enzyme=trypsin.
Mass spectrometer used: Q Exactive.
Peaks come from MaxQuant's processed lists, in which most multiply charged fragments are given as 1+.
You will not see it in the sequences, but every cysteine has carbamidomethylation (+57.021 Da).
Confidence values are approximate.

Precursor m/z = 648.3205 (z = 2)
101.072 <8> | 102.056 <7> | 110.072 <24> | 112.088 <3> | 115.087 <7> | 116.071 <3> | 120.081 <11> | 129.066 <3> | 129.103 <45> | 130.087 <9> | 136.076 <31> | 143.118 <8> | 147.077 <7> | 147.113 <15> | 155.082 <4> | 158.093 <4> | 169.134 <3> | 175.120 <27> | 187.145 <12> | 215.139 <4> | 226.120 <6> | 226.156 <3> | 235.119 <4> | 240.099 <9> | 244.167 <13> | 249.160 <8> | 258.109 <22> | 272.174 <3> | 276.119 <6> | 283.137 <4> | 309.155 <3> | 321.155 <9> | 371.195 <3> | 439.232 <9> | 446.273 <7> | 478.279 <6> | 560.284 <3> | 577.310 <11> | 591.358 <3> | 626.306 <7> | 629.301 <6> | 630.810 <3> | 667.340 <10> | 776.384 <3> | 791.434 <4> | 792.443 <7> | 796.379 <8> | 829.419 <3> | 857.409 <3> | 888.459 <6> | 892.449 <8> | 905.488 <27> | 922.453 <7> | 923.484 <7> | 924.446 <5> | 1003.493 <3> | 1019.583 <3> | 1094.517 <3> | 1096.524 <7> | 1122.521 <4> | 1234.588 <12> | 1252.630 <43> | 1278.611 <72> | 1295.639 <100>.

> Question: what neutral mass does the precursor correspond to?
With 1.00728 as the proton mass, (m/z − 1.00728) × 2 = 1294.626 Da.

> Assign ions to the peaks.
175.120: y1 | 439.232: y3 | 667.340: y5 | 796.379: y6 | 924.446: y7 | 1096.524: y9 | 629.301: b5 | 857.409: b7 | 158.093: y1-NH3 | 321.155: y2-NH3 | 829.419: a7 | 1295.639: parent | 101.072: immonium Q | 102.056: immonium E | 112.088: immonium R-NH3 | 136.076: immonium Y

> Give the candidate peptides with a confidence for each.
[+43.0058]-RTAQEVETYR
Conf.: 0.85
Competing matches: other [0.15]

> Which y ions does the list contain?
y1, y3, y5, y6, y7 and y9.